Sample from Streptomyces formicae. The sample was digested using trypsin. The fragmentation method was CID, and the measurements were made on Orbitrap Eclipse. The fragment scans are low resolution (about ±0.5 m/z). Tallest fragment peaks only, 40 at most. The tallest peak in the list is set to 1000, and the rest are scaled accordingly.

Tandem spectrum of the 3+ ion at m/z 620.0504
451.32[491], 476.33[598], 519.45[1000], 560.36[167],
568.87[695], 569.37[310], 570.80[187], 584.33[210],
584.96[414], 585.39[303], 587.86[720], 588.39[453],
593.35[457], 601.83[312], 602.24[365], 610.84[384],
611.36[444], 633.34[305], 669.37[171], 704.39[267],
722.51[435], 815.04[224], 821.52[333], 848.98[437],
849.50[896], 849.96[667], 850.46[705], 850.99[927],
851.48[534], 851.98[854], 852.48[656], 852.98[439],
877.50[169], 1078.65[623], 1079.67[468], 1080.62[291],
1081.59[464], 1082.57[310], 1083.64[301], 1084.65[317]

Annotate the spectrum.
451.32,y_1+
593.35,y_3+
722.51,y_4+
821.52,y_5+
519.45,b_3++
568.87,b_4++
633.34,b_5++
669.37,b_6++
704.39,b_7++

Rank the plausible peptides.
1. [TMTpro]-K[TMTpro]YHVEAAK[TMTpro] - 0.99

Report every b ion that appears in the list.
b3, b4, b5, b6 and b7.

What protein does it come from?
Hydrogenase expression protein HypF (KY5_5548, A0A291QGB9), residues 383 to 390.

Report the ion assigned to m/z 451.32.
At m/z 451.32: y_1+, corresponding to the last residue (K), charge 1+.